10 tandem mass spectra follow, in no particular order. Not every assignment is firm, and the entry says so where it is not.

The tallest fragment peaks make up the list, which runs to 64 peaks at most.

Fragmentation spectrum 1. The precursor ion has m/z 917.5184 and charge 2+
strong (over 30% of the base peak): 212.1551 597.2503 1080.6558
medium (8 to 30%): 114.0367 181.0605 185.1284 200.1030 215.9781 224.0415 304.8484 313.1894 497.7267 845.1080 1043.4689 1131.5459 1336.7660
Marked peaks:
* 1080.6558 = y9
* 1336.7660 = y11
* 185.1284 = b2
* 313.1894 = b3
Candidate peptides:
1. LAQANQQPQNVLQLLR, 0.90
Theoretical neutral mass: 1833.0221 Da; Share of listed intensity explained: 34%; Observed mass: 1833.022 Da

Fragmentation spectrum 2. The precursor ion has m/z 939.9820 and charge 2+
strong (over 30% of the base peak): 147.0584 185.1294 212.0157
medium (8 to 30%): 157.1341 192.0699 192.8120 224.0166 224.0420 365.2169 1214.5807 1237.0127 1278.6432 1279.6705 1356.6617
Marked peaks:
* 185.1294 = b2
* 157.1341 = a2
Candidate peptides:
1. IALDADGN[Deamidated]WTKAAIGFSK, 0.55
2. anything else, 0.45
Observed mass: 1877.949 Da

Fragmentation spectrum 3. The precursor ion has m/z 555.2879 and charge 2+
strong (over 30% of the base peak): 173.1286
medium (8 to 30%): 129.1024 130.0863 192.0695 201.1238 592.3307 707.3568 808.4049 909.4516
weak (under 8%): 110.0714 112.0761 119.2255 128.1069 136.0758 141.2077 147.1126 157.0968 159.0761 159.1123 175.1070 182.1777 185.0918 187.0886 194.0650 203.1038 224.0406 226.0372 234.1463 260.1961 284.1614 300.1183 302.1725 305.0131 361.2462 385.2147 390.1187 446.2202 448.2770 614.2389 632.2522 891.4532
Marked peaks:
* 147.1126 = y1
* 260.1961 = y2
* 361.2462 = y3
* 448.2770 = y4
* 592.3307 = y6
* 707.3568 = y7
* 808.4049 = y8
* 909.4516 = y9
* 201.1238 = b2
* 302.1725 = b3
* 129.1024 = y1-H2O
* 130.0863 = y1-NH3
* 446.2202 = y9-H2O²⁺
* 284.1614 = b3-H2O
* 173.1286 = a2
* 175.1070 = internal-TT-CO
* 185.0918 = internal-TT-H2O
* 203.1038 = internal-TT
Candidate peptides:
1. SITTN[Deamidated]GSSTIK, 0.99
Theoretical neutral mass: 1108.5612 Da; Share of listed intensity explained: 78%; Observed mass: 1108.561 Da

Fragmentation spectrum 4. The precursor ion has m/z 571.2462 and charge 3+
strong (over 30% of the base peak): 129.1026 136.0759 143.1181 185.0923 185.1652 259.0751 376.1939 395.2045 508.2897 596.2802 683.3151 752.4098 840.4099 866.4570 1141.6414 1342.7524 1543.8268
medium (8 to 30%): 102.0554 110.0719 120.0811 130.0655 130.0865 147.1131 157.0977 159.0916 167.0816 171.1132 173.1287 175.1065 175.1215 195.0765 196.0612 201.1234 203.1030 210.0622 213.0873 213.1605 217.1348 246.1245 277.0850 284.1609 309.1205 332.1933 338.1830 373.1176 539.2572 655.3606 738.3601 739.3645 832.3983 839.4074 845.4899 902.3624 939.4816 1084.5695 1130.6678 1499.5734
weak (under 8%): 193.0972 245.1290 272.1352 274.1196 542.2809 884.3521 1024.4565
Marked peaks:
* 175.1215 = y1
* 376.1939 = y3
* 539.2572 = y4
* 596.2802 = y5
* 683.3151 = y6
* 1499.5734 = y12
* 213.1605 = b2
* 272.1352 = y2-NH3
* 185.1652 = a2
* 102.0554 = imm. E
* 136.0759 = imm. Y
* 159.0916 = imm. W
Candidate peptides:
1. VISWYDNESGYSNR with a sodium ion in place of a proton (+21.982 Da) (unlocalised), 0.40
2. anything else, 0.60
Observed mass: 1710.717 Da

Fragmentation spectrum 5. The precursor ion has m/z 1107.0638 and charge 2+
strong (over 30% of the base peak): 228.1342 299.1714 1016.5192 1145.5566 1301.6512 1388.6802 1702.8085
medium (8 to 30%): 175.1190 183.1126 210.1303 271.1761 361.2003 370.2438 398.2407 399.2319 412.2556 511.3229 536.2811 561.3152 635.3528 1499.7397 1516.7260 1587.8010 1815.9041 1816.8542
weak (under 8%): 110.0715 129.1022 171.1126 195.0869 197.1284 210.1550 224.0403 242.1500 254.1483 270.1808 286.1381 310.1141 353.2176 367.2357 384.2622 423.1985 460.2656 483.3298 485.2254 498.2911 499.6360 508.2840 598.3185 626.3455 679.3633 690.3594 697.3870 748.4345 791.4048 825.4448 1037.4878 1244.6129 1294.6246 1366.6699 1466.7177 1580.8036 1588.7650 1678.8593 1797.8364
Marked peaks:
* 175.1190 = y1
* 361.2003 = y2
* 460.2656 = y3
* 561.3152 = y4
* 690.3594 = y5
* 791.4048 = y6
* 1016.5192 = y8
* 1145.5566 = y9
* 1244.6129 = y10
* 1301.6512 = y11
* 1388.6802 = y12
* 1516.7260 = y13
* 1702.8085 = y15
* 1815.9041 = y16
* 228.1342 = b3
* 299.1714 = b4
* 398.2407 = b5
* 511.3229 = b6
* 626.3455 = b7
* 697.3870 = b8
* 825.4448 = b9
* 271.1761 = a4
* 370.2438 = a5
* 483.3298 = a6
* 171.1126 = internal-AV
* 242.1500 = internal-AVA
* 270.1808 = internal-VAV
* 286.1381 = internal-GVE
Candidate peptides:
1. GAVAVLDAQSGVEPQTETVWR, 0.99
Theoretical neutral mass: 2212.1124 Da; Share of listed intensity explained: 72%; Observed mass: 2212.113 Da

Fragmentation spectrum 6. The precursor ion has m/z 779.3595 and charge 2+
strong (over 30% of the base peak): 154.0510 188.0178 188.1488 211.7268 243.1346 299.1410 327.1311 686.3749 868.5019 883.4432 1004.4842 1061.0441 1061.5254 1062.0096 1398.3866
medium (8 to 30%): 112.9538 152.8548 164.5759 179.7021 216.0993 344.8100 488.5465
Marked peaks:
* 1004.4842 = y10
* 243.1346 = b2
Candidate peptides:
1. EIYM[Oxidation]ESAAEGIAEK with an M+1 precursor, 0.50
2. anything else, 0.50
Observed mass: 1556.704 Da (M+1 peak)

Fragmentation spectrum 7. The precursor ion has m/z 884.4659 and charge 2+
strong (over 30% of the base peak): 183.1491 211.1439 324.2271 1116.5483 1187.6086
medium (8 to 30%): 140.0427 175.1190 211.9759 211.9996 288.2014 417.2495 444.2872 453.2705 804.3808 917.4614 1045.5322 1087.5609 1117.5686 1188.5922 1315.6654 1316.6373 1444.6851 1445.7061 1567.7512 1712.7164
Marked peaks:
* 175.1190 = y1
* 288.2014 = y2
* 417.2495 = y3
* 804.3808 = y7
* 917.4614 = y8
* 1045.5322 = y9
* 1116.5483 = y10
* 1187.6086 = y11
* 1315.6654 = y12
* 1444.6851 = y13
* 211.1439 = b2
* 324.2271 = b3
* 453.2705 = b4
* 183.1491 = a2
Candidate peptides:
1. PLLEQAAQLTGNDELR, 0.99
Theoretical neutral mass: 1766.9163 Da; Share of listed intensity explained: 74%; Observed mass: 1766.917 Da

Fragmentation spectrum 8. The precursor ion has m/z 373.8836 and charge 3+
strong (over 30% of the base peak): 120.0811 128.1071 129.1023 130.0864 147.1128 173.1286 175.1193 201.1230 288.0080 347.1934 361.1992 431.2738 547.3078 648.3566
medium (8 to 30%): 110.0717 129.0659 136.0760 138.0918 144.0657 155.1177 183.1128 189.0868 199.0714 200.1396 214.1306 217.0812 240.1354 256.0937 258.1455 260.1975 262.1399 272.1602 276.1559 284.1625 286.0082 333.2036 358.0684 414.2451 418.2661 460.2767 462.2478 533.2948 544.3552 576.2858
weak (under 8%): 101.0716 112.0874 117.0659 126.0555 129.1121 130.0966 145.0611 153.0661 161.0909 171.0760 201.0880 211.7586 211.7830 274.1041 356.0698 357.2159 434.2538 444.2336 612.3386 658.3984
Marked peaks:
* 147.1128 = y1
* 431.2738 = y3
* 544.3552 = y4
* 658.3984 = y5
* 214.1306 = b2
* 361.1992 = b3
* 462.2478 = b4
* 576.2858 = b5
* 129.1023 = y1-H2O
* 130.0864 = y1-NH3
* 414.2451 = y3-NH3
* 444.2336 = b4-H2O
* 129.1121 = a1
* 333.2036 = a3
* 434.2538 = a4
* 112.0874 = imm. R-NH3
* 120.0811 = imm. F
Candidate peptides:
1. RGFTNINR[Methyl]K, 0.90
Theoretical neutral mass: 1118.6309 Da; Share of listed intensity explained: 36%; Observed mass: 1118.629 Da

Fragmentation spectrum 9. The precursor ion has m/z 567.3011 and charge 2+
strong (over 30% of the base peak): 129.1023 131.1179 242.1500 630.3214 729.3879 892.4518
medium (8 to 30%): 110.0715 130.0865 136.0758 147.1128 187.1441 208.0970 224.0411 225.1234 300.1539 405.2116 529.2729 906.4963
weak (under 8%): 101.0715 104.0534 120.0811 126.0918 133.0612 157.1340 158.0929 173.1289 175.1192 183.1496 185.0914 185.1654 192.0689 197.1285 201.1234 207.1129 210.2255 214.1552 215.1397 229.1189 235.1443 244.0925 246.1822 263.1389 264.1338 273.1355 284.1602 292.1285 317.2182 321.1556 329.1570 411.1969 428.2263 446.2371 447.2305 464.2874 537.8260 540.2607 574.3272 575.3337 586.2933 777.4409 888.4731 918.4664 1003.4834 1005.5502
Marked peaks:
* 175.1192 = y1
* 329.1570 = y3
* 428.2263 = y4
* 529.2729 = y5
* 630.3214 = y6
* 729.3879 = y7
* 892.4518 = y8
* 242.1500 = b2
* 405.2116 = b3
* 158.0929 = y1-NH3
* 411.1969 = y4-NH3
* 1003.4834 = y9-NH3
* 225.1234 = b2-NH3
* 214.1552 = a2
* 173.1289 = internal-VT-CO
* 201.1234 = internal-VT
* 235.1443 = internal-YV-CO
* 263.1389 = internal-YV
* 264.1338 = internal-QY-CO
* 292.1285 = internal-QY
* 101.0715 = imm. Q
* 136.0758 = imm. Y
Candidate peptides:
1. LQYVTTVN[Ammonia-loss]GR, 0.70
2. anything else, 0.30
Observed mass: 1132.588 Da

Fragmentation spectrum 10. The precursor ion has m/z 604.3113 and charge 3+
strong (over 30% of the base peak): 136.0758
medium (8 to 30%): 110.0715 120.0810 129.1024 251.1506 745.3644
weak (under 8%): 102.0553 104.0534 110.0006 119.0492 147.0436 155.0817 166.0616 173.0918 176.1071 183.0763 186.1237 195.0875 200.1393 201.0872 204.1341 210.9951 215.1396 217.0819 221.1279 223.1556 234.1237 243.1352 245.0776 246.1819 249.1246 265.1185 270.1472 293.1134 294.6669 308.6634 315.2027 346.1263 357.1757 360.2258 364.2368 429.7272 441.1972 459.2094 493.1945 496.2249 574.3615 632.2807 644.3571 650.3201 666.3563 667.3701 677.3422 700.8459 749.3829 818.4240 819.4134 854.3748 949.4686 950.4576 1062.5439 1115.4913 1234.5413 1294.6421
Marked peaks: nothing assigned
Candidate peptides: no peptide assigned
Observed mass: 1809.912 Da

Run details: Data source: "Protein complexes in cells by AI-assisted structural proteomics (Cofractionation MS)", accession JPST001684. Origin (species): Bacillus subtilis subsp. subtilis str. 168. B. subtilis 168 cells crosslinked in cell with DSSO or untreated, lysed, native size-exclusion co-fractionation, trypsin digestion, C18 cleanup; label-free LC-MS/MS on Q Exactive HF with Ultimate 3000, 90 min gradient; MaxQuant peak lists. Protease used: trypsin.